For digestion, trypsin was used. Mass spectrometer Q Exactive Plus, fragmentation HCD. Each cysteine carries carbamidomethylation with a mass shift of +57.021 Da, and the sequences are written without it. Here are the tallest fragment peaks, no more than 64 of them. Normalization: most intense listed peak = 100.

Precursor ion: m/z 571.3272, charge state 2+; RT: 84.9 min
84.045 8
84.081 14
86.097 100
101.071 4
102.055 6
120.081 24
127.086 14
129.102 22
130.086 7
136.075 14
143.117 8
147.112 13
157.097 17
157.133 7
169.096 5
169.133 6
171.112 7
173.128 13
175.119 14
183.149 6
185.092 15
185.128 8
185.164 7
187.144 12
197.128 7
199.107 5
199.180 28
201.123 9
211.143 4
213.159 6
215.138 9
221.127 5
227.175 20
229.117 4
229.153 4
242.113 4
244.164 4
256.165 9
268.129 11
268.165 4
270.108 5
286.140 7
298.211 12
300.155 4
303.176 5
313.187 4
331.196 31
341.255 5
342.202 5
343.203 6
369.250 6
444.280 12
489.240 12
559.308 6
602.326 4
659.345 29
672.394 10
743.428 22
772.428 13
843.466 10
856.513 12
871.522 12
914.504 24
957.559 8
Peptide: SPTLAIDLPSK (99%)
Modifications: none; Elemental formula: C51H88N12O17; Calculated monoisotopic mass: 1140.6390 Da; Precursor mass error: +0.7 ppm; Explained intensity: 44%; Neutral mass: 1140.640 Da; Order not shown by the fragments: S1-P2, P9-S10
Peak assignments: 84.081 is imm. K-NH3, 86.097 is imm. L/I, 129.102 is y1-H2O, 130.086 is y1-NH3, 147.112 is y1, 157.097 is a2, 185.092 is b2, 268.129 is b3-H2O, 286.140 is b3, 298.211 is int. LAI, 300.155 is int. AID, 313.187 is y3-H2O, 331.196 is y3, 342.202 is int. IDL, 444.280 is y4, 559.308 is y5, 672.394 is y6, 743.428 is y7, 856.513 is y8, 957.559 is y9